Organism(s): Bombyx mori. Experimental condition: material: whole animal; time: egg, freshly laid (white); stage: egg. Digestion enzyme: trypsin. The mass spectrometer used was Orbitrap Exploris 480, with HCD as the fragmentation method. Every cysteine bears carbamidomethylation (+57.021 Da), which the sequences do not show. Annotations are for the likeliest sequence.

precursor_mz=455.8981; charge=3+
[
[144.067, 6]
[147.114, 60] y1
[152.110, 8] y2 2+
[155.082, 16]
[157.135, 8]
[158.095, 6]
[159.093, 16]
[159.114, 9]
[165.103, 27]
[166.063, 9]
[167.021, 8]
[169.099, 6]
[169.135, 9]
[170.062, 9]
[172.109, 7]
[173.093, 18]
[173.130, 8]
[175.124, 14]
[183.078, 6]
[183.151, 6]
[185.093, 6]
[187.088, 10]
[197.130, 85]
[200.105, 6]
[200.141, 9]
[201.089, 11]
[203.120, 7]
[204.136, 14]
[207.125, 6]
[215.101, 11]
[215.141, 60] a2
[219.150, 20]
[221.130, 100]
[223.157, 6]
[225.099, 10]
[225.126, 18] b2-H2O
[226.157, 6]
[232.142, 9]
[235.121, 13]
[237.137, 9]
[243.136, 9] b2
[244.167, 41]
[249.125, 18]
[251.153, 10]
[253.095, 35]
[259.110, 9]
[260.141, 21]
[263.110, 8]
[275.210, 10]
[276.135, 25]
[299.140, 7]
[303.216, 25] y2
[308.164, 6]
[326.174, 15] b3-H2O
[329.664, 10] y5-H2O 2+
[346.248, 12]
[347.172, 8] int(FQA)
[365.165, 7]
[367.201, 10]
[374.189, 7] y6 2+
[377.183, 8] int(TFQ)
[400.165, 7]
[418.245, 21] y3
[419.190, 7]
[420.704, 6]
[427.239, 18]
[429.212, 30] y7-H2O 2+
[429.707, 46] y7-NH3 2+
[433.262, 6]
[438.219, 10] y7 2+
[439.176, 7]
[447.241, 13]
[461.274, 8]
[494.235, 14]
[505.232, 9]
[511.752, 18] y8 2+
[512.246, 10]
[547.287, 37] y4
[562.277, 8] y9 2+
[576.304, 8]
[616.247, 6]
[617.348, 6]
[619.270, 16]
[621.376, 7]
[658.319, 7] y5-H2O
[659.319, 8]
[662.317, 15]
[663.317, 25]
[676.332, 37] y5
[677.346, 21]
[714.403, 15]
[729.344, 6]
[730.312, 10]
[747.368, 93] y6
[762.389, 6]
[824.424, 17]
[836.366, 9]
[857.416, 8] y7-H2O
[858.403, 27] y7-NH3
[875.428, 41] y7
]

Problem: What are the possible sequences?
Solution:
1. ELTFQAEEDRK (confidence 0.90)
Looks chimeric with: TWDHFTDDAKK, charge 3, m/z 455.21; its peaks: y2 275.210, y3 346.248, y4 461.274, y5 576.304, y6 677.346, y7 824.424